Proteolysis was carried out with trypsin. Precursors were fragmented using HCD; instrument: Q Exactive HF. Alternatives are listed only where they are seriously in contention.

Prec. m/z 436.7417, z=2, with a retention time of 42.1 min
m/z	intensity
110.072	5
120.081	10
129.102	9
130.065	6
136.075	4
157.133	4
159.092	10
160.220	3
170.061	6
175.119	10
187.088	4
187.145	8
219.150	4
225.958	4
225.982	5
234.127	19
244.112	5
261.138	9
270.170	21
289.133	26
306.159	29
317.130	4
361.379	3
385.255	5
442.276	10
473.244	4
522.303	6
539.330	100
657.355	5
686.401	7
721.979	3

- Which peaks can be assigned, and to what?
  120.081 (imm F), 159.092 (imm W), 175.119 (y1), 270.170 (y5(2+)), 306.159 (a2), 385.255 (y3), 442.276 (y4), 522.303 (y5-17), 539.330 (y5), 686.401 (y6)

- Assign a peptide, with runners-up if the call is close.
  WFPGPLR, probability 0.99

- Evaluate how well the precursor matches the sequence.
  The calculated m/z is 436.7425, so the error is -1.8 ppm.

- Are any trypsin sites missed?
  Zero missed sites.